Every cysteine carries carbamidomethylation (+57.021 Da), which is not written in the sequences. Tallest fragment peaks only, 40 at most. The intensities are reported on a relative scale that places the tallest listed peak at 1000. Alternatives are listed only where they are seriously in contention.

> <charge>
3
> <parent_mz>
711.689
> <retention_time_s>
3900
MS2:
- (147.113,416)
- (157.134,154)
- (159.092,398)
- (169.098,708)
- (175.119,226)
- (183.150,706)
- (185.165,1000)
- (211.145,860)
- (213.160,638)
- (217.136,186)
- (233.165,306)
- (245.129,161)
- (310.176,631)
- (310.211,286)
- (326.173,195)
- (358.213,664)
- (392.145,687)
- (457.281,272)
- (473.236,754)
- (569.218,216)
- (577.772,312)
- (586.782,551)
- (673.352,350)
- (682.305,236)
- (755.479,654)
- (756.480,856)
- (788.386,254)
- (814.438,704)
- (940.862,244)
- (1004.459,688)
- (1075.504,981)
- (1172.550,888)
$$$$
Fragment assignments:
* 185.17 = a2
* 1075.50 = y9
* 1172.55 = y10
* 211.15 = int PL
* 473.24 = y3
* 169.10 = int PA
* 183.15 = int PL-CO
* 814.44 = b7
* 1004.46 = y8
* 392.15 = int FED
* 358.21 = int PLF
* 213.16 = b2
* 310.18 = y2
* 586.78 = y10²⁺
* 147.11 = y1
* 673.35 = y5
* 577.77 = y10-H2O²⁺
* 788.39 = y6
* 326.17 = int DPL
* 245.13 = int FP
Candidates:
#1 VLFEDPLFPATDDSLYYK [firm]
Modified residues: none; Calculated monoisotopic mass: 2132.0354 Da; Cleavages seen: 10 of 17; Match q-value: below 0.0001; Order taken from the database: V1-L2, F3-L7, T11-D12, S14-L15

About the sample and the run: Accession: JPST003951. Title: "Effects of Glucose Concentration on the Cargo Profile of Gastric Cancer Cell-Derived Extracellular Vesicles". This one is from Mus musculus. Sample conditions: strain: GAN-KP gastric cancer cells; material: extracellular vesicles from conditioned medium. Protein cleavage by trypsin. MS used: Q Exactive.